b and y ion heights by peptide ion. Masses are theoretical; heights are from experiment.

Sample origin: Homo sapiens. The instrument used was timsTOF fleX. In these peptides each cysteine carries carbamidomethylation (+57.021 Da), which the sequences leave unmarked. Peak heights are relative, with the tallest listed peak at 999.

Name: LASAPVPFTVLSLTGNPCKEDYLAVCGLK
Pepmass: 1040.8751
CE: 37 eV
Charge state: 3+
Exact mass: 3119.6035
pic 272.160 intensité 931 [b3]
pic 343.198 intensité 659 [b4]
pic 539.319 intensité 291 [b6]
pic 783.440 intensité 194 [b8]
pic 1042.048 intensité 999 [b20^2]
pic 1069.535 intensité 882 [y19^2]
pic 1243.127 intensité 330 [y22^2]
pic 1291.653 intensité 534 [y23^2]
pic 1389.714 intensité 398 [y25^2]
END

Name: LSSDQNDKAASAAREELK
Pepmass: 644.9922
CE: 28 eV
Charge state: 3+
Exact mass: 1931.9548
pic 403.182 intensité 333 [b4]
pic 644.846 intensité 769 [y12^2]
pic 701.868 intensité 907 [y13^2]
pic 760.311 intensité 126 [b7]
pic 765.897 intensité 459 [y14^2]
pic 772.869 intensité 999 [b15^2]
pic 823.411 intensité 551 [y15^2]
pic 866.927 intensité 850 [y16^2]
pic 888.406 intensité 264 [b8]
pic 903.489 intensité 413 [y8]
pic 910.443 intensité 712 [y17^2]
END

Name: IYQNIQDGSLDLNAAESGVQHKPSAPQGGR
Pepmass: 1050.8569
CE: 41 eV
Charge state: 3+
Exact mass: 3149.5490
pic 277.155 intensité 647 [b2]
pic 514.273 intensité 999 [y5]
pic 519.256 intensité 561 [b4]
pic 632.340 intensité 323 [b5]
pic 767.890 intensité 790 [y15^2]
pic 769.395 intensité 171 [y8]
pic 875.426 intensité 323 [b7]
pic 895.948 intensité 295 [y18^2]
pic 952.490 intensité 723 [y19^2]
pic 1019.479 intensité 533 [b9]
pic 1138.573 intensité 304 [y23^2]
pic 1260.115 intensité 799 [y25^2]
END

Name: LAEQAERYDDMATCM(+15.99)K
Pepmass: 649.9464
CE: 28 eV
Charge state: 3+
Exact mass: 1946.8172
pic 379.156 intensité 312 [y6^2]
pic 442.230 intensité 221 [b4]
pic 555.227 intensité 187 [y4]
pic 596.267 intensité 191 [b10^2]
pic 626.264 intensité 212 [y5]
pic 642.309 intensité 246 [b6]
pic 697.306 intensité 312 [b12^2]
pic 718.286 intensité 133 [y11^2]
pic 747.830 intensité 254 [b13^2]
pic 753.805 intensité 337 [y12^2]
pic 757.304 intensité 150 [y6]
pic 817.834 intensité 383 [y13^2]
pic 872.331 intensité 208 [y7]
pic 882.355 intensité 999 [y14^2]
pic 917.874 intensité 246 [y15^2]
pic 987.358 intensité 133 [y8]
pic 1076.501 intensité 175 [b9]
pic 1150.421 intensité 183 [y9]
END